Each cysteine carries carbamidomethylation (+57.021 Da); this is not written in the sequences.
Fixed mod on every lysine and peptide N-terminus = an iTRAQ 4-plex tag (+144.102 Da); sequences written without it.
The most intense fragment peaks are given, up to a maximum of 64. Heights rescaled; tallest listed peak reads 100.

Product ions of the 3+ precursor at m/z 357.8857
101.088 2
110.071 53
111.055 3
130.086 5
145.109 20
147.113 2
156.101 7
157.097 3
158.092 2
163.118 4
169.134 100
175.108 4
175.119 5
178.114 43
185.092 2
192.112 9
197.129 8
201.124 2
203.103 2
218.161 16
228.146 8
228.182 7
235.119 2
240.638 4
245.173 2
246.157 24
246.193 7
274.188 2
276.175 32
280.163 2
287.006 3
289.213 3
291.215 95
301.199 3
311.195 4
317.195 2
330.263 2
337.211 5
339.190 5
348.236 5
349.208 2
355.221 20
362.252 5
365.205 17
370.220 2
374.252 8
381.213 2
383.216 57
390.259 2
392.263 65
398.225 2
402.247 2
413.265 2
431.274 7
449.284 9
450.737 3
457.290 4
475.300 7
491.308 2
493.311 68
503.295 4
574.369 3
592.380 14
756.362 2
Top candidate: THPVTTK, near certain
PTMs: only the fixed ones; Intensity explained: 73%; Backbone bonds with an ion: 6 of 6; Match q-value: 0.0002; Source protein: L-lactate dehydrogenase (Ldhal6b, Q8BVP2); Location: 320-326; Species: Mus musculus; Measured neutral mass: 1070.635 Da; Order taken from the database: none
Fragment ions:
ion	m/z
y1	291.215
y2	392.263
y3	493.311
y4	592.380
b1	246.157
b2	383.216
b2^2	192.112
b3^2	240.638
y1-NH3	274.188
y2-H2O	374.252
y3-H2O	475.300
y4-H2O	574.369
b2-H2O	365.205
a1	218.161
a2	355.221
int PV-CO	169.134
int TT-CO	175.108
int TT-H2O	185.092
int PV	197.129
int VT	201.124
int TT	203.103
int HP	235.119
Imm-H	110.071
whole tag	145.109

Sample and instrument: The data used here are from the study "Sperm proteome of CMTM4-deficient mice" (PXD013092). The origin of the sample is Mus musculus. Conditions of this sample: material: sperm; itraq mix: Cmtm4 knockout and wild type. Proteolysis: trypsin. Spectra were acquired on Q Exactive.